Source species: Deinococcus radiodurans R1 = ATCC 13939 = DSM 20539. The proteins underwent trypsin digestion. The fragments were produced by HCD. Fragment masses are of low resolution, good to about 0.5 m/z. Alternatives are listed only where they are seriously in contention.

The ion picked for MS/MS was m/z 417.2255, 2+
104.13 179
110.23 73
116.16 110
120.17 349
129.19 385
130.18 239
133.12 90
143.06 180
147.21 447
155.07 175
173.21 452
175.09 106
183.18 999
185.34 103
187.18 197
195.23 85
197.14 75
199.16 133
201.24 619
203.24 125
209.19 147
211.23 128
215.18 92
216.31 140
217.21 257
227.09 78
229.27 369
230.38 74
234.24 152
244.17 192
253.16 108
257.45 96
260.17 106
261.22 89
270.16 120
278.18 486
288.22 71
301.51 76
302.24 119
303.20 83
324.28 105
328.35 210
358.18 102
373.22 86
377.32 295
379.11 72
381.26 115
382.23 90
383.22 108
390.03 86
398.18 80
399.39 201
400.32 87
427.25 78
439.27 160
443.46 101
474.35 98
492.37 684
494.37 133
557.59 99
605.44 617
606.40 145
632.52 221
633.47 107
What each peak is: 147.21 -> y1; 278.18 -> y2; 377.32 -> y3; 492.37 -> y4; 605.44 -> y5; 229.27 -> b2; 129.19 -> y1-H2O; 474.35 -> y4-H2O; 211.23 -> b2-H2O; 324.28 -> b3-H2O; 439.27 -> b4-H2O; 201.24 -> a2; 104.13 -> immonium M; 606.40 -> y5 M+1
Best match: EVLDVMK [very high]
PTMs: none
Chemical formula: C36H64N8O12S
Calculated monoisotopic mass: 832.4364 Da
Mass error: +0.0 ppm
Backbone bonds with an ion: 5 of 6
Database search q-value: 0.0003
Species: Deinococcus radiodurans
Measured neutral mass: 832.436 Da